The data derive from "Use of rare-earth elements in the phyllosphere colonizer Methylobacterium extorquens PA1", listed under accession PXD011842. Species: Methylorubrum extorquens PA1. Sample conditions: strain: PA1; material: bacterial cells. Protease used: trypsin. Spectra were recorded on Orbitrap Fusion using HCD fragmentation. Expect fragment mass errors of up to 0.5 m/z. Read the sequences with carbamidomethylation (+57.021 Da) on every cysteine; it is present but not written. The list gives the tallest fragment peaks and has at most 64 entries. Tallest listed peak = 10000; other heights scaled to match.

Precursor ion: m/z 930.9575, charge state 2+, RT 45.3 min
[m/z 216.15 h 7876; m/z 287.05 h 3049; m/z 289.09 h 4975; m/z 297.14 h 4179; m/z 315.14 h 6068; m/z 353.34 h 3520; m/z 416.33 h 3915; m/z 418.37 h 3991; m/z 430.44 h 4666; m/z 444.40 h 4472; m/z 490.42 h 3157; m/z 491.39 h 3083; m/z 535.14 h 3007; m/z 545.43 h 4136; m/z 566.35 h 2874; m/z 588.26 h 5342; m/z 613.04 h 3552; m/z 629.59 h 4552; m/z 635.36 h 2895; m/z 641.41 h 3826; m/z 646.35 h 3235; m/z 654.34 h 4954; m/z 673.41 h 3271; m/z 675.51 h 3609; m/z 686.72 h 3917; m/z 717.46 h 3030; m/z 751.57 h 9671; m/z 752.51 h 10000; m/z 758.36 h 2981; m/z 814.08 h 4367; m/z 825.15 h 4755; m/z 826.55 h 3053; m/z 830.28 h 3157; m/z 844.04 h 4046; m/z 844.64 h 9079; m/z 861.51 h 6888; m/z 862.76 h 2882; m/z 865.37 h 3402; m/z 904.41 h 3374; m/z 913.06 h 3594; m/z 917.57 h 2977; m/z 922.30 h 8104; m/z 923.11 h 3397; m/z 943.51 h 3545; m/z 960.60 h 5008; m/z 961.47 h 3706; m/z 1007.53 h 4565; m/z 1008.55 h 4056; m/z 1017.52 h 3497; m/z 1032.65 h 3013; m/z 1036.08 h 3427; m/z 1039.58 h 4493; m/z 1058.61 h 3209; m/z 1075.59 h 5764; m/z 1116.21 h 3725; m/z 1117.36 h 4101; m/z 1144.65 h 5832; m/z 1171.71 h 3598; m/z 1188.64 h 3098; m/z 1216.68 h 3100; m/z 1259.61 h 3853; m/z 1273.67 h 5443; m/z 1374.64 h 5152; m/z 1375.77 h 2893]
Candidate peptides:
1. SSAQITEHYSPDTLVGR (99%)
Modifications: none; Chemical formula: C79H125N23O29; Monoisotopic mass: 1859.9014 Da; Error: -0.5 ppm; Intensity explained: 24%; Bonds covered: 7 of 16; Protein's organism: Methylorubrum extorquens; Precursor neutral mass: 1859.900 Da; Order not fixed by the main ion series: S1-I5, S10-D12, L14-R17
Matched peaks:
[m/z 216.15 h 7876 assignment ?; m/z 287.05 h 3049 assignment ?; m/z 289.09 h 4975 assignment ?; m/z 297.14 h 4179 assignment ?; m/z 315.14 h 6068 assignment ?; m/z 353.34 h 3520 assignment ?; m/z 416.33 h 3915 assignment ?; m/z 418.37 h 3991 assignment ?; m/z 430.44 h 4666 assignment ?; m/z 444.40 h 4472 assignment y4; m/z 490.42 h 3157 assignment ?; m/z 491.39 h 3083 assignment ?; m/z 535.14 h 3007 assignment ?; m/z 545.43 h 4136 assignment y5; m/z 566.35 h 2874 assignment ?; m/z 588.26 h 5342 assignment b6; m/z 613.04 h 3552 assignment ?; m/z 629.59 h 4552 assignment ?; m/z 635.36 h 2895 assignment ?; m/z 641.41 h 3826 assignment ?; m/z 646.35 h 3235 assignment ?; m/z 654.34 h 4954 assignment ?; m/z 673.41 h 3271 assignment ?; m/z 675.51 h 3609 assignment ?; m/z 686.72 h 3917 assignment ?; m/z 717.46 h 3030 assignment b7; m/z 751.57 h 9671 assignment ?; m/z 752.51 h 10000 assignment ?; m/z 758.36 h 2981 assignment ?; m/z 814.08 h 4367 assignment ?; m/z 825.15 h 4755 assignment ?; m/z 826.55 h 3053 assignment ?; m/z 830.28 h 3157 assignment ?; m/z 844.04 h 4046 assignment y15++ or b16++; m/z 844.64 h 9079 assignment y8; m/z 861.51 h 6888 assignment ?; m/z 862.76 h 2882 assignment ?; m/z 865.37 h 3402 assignment ?; m/z 904.41 h 3374 assignment ?; m/z 913.06 h 3594 assignment ?; m/z 917.57 h 2977 assignment ?; m/z 922.30 h 8104 assignment precursor-H2O++; m/z 923.11 h 3397 assignment ?; m/z 943.51 h 3545 assignment ?; m/z 960.60 h 5008 assignment ?; m/z 961.47 h 3706 assignment ?; m/z 1007.53 h 4565 assignment y9; m/z 1008.55 h 4056 assignment ?; m/z 1017.52 h 3497 assignment b9; m/z 1032.65 h 3013 assignment ?; m/z 1036.08 h 3427 assignment ?; m/z 1039.58 h 4493 assignment ?; m/z 1058.61 h 3209 assignment ?; m/z 1075.59 h 5764 assignment ?; m/z 1116.21 h 3725 assignment ?; m/z 1117.36 h 4101 assignment ?; m/z 1144.65 h 5832 assignment y10; m/z 1171.71 h 3598 assignment ?; m/z 1188.64 h 3098 assignment ?; m/z 1216.68 h 3100 assignment ?; m/z 1259.61 h 3853 assignment ?; m/z 1273.67 h 5443 assignment y11; m/z 1374.64 h 5152 assignment y12; m/z 1375.77 h 2893 assignment y12 M+1]